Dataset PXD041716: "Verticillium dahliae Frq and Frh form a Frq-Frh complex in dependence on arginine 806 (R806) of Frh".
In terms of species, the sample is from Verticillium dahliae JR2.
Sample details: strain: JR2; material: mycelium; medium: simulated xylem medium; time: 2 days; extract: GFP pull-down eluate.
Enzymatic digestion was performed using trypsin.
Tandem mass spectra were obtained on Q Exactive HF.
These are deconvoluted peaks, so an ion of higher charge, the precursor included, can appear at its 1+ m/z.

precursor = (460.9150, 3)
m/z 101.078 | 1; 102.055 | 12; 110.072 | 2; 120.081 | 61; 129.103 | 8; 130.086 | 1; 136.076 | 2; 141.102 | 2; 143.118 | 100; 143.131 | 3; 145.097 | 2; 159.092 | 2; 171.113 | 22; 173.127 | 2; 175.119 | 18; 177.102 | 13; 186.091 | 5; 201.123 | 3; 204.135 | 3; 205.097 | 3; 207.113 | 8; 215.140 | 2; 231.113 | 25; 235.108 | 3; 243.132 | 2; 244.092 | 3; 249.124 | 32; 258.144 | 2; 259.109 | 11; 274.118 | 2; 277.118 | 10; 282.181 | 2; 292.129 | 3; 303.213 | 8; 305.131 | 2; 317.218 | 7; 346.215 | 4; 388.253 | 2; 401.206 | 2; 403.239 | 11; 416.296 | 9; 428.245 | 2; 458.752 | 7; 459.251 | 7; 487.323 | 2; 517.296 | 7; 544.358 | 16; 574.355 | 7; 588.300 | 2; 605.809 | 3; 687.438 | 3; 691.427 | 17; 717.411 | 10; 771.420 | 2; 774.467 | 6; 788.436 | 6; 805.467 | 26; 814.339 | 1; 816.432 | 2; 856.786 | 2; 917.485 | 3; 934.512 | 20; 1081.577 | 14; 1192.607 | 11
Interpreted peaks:
mz,ion
102.055,immonium E
120.081,immonium F
143.118,a2
171.113,b2
175.119,y1
215.140,internal LE-28
243.132,internal LE
244.092,internal EN
249.124,internal EF-28
259.109,internal EF-18
277.118,internal EF
303.213,y2
346.215,y5^2
403.239,y6^2
416.296,y3
458.752,y7-18^2
459.251,y7-17^2
544.358,y4
605.809,y9^2
691.427,y5
788.436,y6-17
805.467,y6
917.485,y7-17
934.512,y7
1081.577,y8
1192.607,y9-18
First choice: GLEFENFQLKR [99%]
Formula: C63H97N17O18; Precursor error: +2.5 ppm; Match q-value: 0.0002; Order not fixed by the main ion series: G1-L2